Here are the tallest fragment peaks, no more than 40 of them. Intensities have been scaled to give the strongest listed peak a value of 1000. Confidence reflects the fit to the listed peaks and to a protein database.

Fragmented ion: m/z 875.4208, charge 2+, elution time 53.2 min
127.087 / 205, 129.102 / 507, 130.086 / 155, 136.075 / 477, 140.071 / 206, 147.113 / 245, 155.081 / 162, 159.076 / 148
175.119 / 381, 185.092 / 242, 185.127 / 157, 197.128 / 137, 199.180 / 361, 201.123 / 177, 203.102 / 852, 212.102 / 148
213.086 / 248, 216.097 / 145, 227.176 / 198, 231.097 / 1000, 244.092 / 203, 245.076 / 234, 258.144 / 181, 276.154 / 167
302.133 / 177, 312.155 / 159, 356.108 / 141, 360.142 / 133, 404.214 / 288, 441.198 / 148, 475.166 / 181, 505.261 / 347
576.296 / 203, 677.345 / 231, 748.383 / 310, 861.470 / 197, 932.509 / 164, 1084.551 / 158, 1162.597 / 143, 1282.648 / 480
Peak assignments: [(129.102, "y_1-H2O"), (130.086, "y_1-NH3"), (147.113, "y_1"), (159.076, "internal TG"), (185.127, "internal AI"), (203.102, "a_2"), (213.086, "b_2-H2O"), (231.097, "b_2"), (245.076, "internal ED"), (258.144, "y_2-H2O"), (276.154, "y_2"), (302.133, "internal TEA"), (360.142, "b_3"), (404.214, "y_4"), (475.166, "b_4"), (505.261, "y_5"), (576.296, "y_6"), (677.345, "y_7"), (748.383, "y_8"), (861.470, "y_9"), (932.509, "y_10"), (1162.597, "y_12")]
Sequence: TEEDLTEAIATATGAEK
Confidence: 0.99
PTMs: none; Share of listed intensity explained: 60%; Bond coverage: 13 of 16; Measured neutral mass: 1748.827 Da; Residues whose order the peaks leave open: T1-E2, T6-E7, G14-A15

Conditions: The enzyme used for digestion was trypsin. Fragmentation was done with HCD.